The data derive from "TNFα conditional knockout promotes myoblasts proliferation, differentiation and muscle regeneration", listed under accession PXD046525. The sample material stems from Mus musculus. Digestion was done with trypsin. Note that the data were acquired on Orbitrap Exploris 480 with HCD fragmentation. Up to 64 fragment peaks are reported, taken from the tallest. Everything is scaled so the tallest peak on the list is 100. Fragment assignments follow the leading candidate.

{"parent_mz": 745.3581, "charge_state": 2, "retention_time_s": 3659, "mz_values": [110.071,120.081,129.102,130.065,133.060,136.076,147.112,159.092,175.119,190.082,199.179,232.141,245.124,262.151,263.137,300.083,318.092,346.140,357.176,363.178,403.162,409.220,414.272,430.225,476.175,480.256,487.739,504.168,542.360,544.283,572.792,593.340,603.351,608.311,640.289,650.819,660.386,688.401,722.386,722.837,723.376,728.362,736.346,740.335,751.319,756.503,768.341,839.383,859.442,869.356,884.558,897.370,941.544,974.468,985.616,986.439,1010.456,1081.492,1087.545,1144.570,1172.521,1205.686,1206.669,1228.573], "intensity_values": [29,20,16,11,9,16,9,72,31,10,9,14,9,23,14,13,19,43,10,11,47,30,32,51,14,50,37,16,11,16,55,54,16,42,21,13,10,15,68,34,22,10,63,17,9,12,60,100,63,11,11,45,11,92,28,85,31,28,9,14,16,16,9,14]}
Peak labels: 175.119 (y1 +R); 262.151 (y2 +S); 409.220 (y3 +F); 480.256 (y4 +A); 593.340 (y5 +L); 722.386 (y6 +E); 859.442 (y7 +H); 430.225 (y7++); 974.468 (y8 +D); 487.739 (y8++); 1087.545 (y9 +L); 544.283 (y9++); 1144.570 (y10 +G); 572.792 (y10++); 608.311 (y11++ +A); 346.140 (b3 +[-17.0265]-QYA); 403.162 (b4 +G); 768.341 (b7 +LDH); 897.370 (b8 +E); 1010.456 (b9 +L); 1081.492 (b10 +A); 1228.573 (b11 +F); 245.124 (y2-NH3); 740.335 (a7); 736.346 (precursor-H2O++); 357.176 (int(AGLD)); 110.071 (imm H); 120.081 (imm F); 136.076 (imm Y)
Possible sequences:
1. [-17.0265]-QYAGLDHELAFSR (99%)
Elemental formula: C67H96N18O21
Calculated mass: 1488.6997 Da
Mass error: +1.3 ppm
Share of listed intensity explained: 59%
Cleavages seen: 11 of 12
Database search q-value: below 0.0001
Organism: Mus musculus
Measured neutral mass: 1488.702 Da
Residues whose order the peaks leave open: Q1-Y2